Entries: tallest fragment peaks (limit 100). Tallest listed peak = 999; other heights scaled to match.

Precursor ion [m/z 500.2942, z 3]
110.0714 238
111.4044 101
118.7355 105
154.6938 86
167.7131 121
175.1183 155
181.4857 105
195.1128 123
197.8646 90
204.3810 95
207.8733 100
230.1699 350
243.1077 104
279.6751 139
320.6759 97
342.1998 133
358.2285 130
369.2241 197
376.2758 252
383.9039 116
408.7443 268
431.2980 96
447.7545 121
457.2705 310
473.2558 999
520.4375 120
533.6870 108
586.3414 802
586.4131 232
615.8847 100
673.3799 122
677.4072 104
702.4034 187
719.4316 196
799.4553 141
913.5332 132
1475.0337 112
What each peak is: 175.1183 = y(1); 195.1128 = int(PP); 230.1699 = intact tag; 358.2285 = b(1); 369.2241 = y(3); 408.7443 = y(7)^2+; 457.2705 = y(8)^2+; 473.2558 = b(2); 586.3414 = b(3); 702.4034 = y(6)-17; 719.4316 = y(6); 799.4553 = y(7)-17; 913.5332 = y(8)
Hits: {"[+229.1629]-QDLPPPPRPPR": "99%"}
Monoisotopic mass: 1497.8619 Da
Mass error: -0.7 ppm
Matched intensity: 57%
Bond coverage: 7 of 10
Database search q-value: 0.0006
Protein match: ADAMTS like 4 (ADAMTSL4, G1SEC6)
Protein's organism: Oryctolagus cuniculus
Measured neutral mass: 1497.861 Da

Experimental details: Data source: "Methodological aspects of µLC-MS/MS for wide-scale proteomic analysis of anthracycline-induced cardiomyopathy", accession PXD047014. Source organism: Oryctolagus cuniculus. LV myocardium lysed in SDC/urea, TCEP/MMTS, acetone precipitation, Lys-C/trypsin digestion, TMT 10-plex labelling and pooling, high-pH reversed-phase fractionation, microflow (HALO C18, 1 mm) or nanoflow LC on Q Exactive Plus, positive mode MS2. Proteins were digested with trypsin. Method used for fragmentation: HCD.